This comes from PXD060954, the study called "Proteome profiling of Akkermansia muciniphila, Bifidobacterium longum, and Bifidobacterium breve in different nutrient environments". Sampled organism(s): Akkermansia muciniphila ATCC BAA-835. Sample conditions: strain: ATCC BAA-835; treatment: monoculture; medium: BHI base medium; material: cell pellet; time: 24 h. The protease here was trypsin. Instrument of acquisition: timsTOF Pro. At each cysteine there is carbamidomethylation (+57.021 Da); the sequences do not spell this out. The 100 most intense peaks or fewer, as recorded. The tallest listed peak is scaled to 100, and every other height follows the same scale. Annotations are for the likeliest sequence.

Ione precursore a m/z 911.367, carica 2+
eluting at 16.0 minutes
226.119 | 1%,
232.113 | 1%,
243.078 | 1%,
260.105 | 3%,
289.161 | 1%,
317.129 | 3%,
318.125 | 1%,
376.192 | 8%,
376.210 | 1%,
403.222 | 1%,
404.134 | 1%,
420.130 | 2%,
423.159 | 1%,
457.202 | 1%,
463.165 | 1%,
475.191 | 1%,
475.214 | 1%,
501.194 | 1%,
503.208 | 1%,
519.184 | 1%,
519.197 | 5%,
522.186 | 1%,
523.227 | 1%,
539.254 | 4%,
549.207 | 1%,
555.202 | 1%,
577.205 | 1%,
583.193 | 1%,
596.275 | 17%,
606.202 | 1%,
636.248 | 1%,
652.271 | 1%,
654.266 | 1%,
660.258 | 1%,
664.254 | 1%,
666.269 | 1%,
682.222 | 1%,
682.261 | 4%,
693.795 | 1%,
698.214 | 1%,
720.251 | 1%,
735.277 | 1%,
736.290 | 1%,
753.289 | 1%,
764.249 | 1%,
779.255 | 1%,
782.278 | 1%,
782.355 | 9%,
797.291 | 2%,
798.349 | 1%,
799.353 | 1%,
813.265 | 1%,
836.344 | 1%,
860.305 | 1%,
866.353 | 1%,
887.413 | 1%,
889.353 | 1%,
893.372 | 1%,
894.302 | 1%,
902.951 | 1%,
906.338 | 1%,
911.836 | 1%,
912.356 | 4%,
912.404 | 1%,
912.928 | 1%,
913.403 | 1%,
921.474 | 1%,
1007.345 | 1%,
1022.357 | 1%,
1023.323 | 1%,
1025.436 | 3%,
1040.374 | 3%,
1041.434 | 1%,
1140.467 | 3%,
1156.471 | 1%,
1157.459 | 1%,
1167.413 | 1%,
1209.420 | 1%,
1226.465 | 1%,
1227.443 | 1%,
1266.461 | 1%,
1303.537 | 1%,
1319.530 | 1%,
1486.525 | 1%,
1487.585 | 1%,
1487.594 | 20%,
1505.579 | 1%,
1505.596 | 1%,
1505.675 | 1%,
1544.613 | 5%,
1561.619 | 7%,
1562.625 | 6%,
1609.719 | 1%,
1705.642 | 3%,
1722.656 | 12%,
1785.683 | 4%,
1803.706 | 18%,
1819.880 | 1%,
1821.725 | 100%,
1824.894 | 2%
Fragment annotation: 289.161 y2 +NR; 376.192 y3 +S; 539.254 y4 +Y; 596.275 y5 +G; 782.355 y6 +W; 1025.436 y8 +NE; 1140.467 y9 +D; 1303.537 y10 +Y; 652.271 y10^2; 1505.596 y11 +W[Oxidation]; 1722.656 y13 +CG; 260.105 b2 +VC; 317.129 b3 +G; 519.197 b4 +W[Oxidation]; 682.261 b5 +Y; 797.291 b6 +D; 1040.374 b8 +NE; 1226.465 b9 +W; 1487.594 y11-H2O; 1544.613 y12-H2O; 1705.642 y13-NH3; 501.194 b4-H2O; 664.254 b5-H2O; 894.302 b7-NH3; 1022.357 b8-H2O; 1209.420 b9-NH3; 232.113 a2; 654.266 a5; 1821.725 p; 420.130 int(CGW[Oxidation]); 583.193 int(CGW[Oxidation]Y)
Candidate: VCGW[Oxidation]YDNEWGYSNR
Assignment confidence: high, 90%
Modifications: oxidation on W4
Calculated mass: 1820.7213 Da
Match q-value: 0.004
From protein: Glyceraldehyde-3-phosphate dehydrogenase (Amuc_1417, B2UKW7)
Precursor neutral mass: 1820.719 Da
Residues the ladder does not order: N7-E8, N13-R14